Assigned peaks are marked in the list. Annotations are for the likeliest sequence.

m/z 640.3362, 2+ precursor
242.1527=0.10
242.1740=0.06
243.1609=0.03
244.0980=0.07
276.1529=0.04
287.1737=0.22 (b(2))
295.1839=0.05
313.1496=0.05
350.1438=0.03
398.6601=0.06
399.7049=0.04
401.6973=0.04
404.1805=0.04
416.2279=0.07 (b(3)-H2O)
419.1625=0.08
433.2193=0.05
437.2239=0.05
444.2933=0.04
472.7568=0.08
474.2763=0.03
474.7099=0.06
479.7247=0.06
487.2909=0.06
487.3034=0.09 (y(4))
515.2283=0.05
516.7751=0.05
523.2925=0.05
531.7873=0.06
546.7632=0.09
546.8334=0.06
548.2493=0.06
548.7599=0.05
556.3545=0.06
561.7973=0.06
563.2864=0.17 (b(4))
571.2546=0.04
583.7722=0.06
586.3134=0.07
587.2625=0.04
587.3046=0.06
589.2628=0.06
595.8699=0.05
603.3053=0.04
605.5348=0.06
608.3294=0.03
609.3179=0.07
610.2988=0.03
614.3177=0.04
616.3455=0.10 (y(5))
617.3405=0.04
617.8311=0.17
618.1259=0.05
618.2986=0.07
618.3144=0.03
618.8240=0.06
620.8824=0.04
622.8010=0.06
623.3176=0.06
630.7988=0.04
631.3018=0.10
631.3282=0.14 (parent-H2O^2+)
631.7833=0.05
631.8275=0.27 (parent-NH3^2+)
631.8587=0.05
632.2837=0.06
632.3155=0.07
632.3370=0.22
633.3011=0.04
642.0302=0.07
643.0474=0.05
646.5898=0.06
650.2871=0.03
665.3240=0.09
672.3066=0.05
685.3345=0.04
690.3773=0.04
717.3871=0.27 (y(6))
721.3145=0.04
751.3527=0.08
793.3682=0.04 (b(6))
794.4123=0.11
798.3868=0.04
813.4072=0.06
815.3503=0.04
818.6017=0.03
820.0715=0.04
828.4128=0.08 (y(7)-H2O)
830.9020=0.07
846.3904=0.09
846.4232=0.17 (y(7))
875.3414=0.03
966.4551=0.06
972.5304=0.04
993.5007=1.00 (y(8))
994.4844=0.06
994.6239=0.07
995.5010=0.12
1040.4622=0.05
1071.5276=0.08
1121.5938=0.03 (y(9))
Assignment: (+57.02)-TKFETEQALR, 50%; TK(+57.02)FETEQALR, 25%; anything else, 25%
Same sequence; the site is what is uncertain.

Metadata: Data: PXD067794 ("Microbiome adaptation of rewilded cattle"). Sample from Bos taurus. The digestion used trypsin. Tandem mass spectra were obtained on timsTOF Pro.